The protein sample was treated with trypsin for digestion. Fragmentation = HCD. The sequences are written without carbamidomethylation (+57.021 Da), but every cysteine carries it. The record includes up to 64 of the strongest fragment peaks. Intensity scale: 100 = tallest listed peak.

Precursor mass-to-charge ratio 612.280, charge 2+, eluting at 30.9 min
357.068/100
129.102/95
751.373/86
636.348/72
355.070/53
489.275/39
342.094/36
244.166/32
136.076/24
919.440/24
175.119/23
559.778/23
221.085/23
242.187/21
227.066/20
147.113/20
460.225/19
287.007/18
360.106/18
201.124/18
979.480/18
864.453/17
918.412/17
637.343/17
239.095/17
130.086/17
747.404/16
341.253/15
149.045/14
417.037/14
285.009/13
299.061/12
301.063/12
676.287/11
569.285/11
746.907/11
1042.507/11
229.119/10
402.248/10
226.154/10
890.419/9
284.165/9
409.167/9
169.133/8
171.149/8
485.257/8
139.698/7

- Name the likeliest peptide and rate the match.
  #1 EDDLDFSNLR, very strong, 99%

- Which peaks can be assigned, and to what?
  y1 = 175.12, b2-H2O = 227.07, b3-H2O = 342.09, b3 = 360.11, y3 = 402.25, y4 = 489.28, y5 = 636.35, y6 = 751.37, y7 = 864.45, y8 = 979.48

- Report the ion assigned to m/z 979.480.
  m/z 979.480 corresponds to y8, i.e. the last 8 residues (DLDFSNLR), charge 1+.

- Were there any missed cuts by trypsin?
  No, none.

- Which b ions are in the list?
  b3.

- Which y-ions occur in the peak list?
  y1, y3, y4, y5, y6, y7 and y8.